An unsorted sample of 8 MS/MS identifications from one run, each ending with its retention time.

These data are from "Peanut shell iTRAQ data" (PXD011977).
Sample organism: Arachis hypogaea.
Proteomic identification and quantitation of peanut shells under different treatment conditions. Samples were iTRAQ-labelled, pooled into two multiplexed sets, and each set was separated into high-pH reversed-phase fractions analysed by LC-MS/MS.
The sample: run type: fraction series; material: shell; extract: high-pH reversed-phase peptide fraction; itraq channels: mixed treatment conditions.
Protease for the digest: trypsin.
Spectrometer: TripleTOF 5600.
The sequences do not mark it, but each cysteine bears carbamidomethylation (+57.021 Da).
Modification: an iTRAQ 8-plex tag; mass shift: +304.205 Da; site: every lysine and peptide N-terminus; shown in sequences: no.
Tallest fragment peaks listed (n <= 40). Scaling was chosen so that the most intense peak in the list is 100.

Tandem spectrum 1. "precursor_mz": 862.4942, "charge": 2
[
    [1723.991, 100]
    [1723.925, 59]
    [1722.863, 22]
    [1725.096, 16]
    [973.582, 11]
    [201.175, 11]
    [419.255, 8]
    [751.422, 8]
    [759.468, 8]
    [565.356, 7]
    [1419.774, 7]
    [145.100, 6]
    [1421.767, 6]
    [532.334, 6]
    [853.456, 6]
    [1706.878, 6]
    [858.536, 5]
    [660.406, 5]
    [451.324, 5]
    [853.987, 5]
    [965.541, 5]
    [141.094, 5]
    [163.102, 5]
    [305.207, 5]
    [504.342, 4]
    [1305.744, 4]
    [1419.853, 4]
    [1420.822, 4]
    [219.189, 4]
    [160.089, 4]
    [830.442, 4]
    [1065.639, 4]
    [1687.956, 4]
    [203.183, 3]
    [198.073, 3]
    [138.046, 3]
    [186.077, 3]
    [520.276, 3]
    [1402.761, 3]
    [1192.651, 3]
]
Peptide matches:
- NIQVVDGENK, probability 99%
Peak labels: {"y1": 451.324, "y2": 565.356, "y4": 751.422, "y8": 1192.651, "y9": 1305.744, "b1": 419.255, "b2": 532.334, "b3": 660.406, "b4": 759.468, "b5": 858.536, "a2": 504.342, "prec-NH3++": 853.987, "prec": 1723.991}
Eluted at 9.8 min

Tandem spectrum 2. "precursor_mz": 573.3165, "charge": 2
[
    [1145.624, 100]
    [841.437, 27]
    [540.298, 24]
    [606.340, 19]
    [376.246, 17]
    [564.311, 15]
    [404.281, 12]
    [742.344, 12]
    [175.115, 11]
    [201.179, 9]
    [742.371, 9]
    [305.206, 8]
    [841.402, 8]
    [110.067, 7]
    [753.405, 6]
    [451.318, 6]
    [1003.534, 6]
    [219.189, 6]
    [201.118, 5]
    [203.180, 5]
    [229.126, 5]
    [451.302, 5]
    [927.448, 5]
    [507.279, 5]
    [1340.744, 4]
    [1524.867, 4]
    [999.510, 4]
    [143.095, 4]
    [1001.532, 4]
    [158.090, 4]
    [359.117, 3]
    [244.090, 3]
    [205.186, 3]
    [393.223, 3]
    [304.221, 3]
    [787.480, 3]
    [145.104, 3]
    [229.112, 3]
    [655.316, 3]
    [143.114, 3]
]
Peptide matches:
- VSDFFAR, probability 99%
Peak labels: {"y3": 393.223, "y4": 540.298, "y5": 655.316, "y6": 742.344, "b1": 404.281, "b3": 606.340, "b4": 753.405, "y1-NH3": 158.090, "y2-NH3": 229.126, "prec-H2O++": 564.311, "prec": 1145.624}
Eluted at 28.5 min

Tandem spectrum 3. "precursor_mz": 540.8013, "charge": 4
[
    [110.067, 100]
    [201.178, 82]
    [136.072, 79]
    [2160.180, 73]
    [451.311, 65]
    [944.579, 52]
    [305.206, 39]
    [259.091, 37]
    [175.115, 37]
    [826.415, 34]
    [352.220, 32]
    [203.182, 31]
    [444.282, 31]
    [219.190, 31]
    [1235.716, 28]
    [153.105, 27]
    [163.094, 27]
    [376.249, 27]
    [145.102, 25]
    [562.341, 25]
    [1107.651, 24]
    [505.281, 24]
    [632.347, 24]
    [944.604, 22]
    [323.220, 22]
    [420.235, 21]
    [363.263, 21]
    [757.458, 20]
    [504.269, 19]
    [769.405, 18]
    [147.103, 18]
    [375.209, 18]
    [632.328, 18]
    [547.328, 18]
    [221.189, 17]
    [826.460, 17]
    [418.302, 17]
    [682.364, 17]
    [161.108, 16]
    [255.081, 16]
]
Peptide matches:
- RIEAIGYQVGHQLSER, probability 99%
Peak labels: {"y4": 504.269, "y5": 632.328, "y6": 769.405, "y7": 826.415, "b3++": 352.220, "b5++": 444.282, "b6": 944.579, "b7": 1107.651, "b8": 1235.716, "b4-NH3": 757.458, "prec": 2160.180}
Eluted at 25.9 min

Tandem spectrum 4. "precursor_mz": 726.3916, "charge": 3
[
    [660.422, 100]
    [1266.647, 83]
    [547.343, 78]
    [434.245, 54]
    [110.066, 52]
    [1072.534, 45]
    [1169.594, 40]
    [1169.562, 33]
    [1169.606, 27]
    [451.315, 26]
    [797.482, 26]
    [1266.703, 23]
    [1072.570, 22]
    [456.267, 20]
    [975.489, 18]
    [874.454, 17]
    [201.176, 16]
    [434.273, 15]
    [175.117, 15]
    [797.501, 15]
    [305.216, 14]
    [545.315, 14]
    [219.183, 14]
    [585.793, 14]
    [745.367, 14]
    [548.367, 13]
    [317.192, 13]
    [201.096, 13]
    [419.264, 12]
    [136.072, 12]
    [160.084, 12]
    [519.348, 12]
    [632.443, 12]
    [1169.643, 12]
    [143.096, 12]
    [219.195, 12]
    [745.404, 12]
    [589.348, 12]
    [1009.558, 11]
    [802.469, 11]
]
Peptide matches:
- ELIHNPPPTEAEVEAAR, probability 99%
Peak labels: {"y1": 175.117, "y3": 317.192, "y9": 975.489, "y10": 1072.534, "y11": 1169.594, "y12": 1266.647, "b2": 547.343, "b3": 660.422, "b4": 797.482, "b5++": 456.267, "a2": 519.348, "tag ion": 305.216}
Eluted at 14.2 min

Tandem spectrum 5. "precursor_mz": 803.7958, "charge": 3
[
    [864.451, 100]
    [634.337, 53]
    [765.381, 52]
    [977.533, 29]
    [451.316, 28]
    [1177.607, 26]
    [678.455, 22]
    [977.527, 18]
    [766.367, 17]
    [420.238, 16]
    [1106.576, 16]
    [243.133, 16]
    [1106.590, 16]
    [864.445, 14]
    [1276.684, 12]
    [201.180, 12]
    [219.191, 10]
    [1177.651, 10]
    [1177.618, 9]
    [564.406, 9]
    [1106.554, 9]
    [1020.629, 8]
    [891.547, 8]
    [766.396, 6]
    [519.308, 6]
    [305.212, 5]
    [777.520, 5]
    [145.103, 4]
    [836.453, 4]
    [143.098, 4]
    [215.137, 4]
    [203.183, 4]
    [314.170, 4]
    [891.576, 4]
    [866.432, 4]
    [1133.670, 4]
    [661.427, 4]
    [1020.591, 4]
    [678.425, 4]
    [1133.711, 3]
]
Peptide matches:
- DVDMVIEAVIENVNLK, probability 99%
Peak labels: {"y1": 451.316, "y2": 564.406, "y3": 678.455, "y4": 777.520, "y5": 891.547, "y6": 1020.591, "y7": 1133.670, "b1": 420.238, "b2": 519.308, "b3": 634.337, "b4": 765.381, "b5": 864.445, "b6": 977.527, "b7": 1106.576, "b8": 1177.607, "b9": 1276.684, "y3-NH3": 661.427, "a5": 836.453, "int. IE": 243.133, "int. IEA": 314.170, "tag ion": 305.212}
Eluted at 60.1 min

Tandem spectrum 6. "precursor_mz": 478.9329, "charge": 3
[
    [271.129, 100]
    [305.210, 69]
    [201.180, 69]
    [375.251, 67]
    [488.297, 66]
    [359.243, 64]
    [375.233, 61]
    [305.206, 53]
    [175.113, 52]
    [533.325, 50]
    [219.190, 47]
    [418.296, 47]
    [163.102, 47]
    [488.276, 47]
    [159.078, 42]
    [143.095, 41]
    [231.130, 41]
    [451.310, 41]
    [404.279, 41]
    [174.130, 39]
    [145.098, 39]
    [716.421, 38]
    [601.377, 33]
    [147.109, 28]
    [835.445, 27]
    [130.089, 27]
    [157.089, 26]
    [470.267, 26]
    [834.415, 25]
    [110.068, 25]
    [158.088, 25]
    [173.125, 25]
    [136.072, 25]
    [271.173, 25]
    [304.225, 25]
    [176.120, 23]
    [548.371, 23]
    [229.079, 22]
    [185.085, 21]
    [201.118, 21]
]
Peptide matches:
- LDADDLEALR, probability 99%
Peak labels: {"y3": 359.243, "y4": 488.276, "y5": 601.377, "b1": 418.296, "b2": 533.325, "b5": 834.415, "y2-NH3": 271.173, "y4-H2O": 470.267}
Eluted at 27.9 min

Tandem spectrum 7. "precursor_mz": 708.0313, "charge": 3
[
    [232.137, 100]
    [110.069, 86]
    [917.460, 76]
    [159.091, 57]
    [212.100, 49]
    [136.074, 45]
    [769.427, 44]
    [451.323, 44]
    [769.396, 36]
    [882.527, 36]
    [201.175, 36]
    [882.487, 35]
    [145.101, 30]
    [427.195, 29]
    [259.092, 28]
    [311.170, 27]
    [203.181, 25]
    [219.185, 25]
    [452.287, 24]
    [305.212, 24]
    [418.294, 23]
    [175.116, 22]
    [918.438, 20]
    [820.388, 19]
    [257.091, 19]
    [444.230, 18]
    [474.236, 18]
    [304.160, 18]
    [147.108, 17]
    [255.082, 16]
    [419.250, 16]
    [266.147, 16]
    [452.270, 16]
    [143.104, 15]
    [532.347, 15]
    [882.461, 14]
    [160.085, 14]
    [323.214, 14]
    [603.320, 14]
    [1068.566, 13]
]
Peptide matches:
- FTSEIWHPNVYPDGR, probability 99%
Peak labels: {"y1": 175.116, "y2": 232.137, "y7": 820.388, "y8": 917.460, "b1": 452.287, "b4": 769.396, "b5": 882.487, "b6": 1068.566, "b7++": 603.320, "y4-NH3": 427.195, "int. PNV": 311.170, "int. PNVY": 474.236, "immonium H": 110.069, "immonium Y": 136.074, "immonium W": 159.091, "tag ion": 305.212}
Eluted at 31.9 min

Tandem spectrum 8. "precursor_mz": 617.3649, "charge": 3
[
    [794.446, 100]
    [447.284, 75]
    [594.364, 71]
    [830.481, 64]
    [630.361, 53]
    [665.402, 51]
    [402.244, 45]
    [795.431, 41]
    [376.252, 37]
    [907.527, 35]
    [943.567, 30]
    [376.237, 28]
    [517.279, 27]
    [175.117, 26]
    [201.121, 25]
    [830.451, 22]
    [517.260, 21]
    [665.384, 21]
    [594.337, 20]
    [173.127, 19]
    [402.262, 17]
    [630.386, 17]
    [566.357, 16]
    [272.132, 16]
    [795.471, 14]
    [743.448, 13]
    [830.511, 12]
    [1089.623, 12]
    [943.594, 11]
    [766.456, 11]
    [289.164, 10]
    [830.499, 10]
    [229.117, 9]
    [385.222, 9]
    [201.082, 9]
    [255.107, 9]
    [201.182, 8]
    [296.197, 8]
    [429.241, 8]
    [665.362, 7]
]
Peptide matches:
- AAFAEILSILDLNR, probability 99%
Peak labels: {"y1": 175.117, "y2": 289.164, "y3": 402.244, "y4": 517.279, "y5": 630.361, "y6": 743.448, "y7": 830.481, "y8": 943.567, "b1": 376.252, "b2": 447.284, "b3": 594.364, "b4": 665.384, "b5": 794.446, "b6": 907.527, "y2-NH3": 272.132, "y3-NH3": 385.222, "b8-H2O": 1089.623, "a3": 566.357, "int. SILD": 429.241}
Eluted at 61.3 min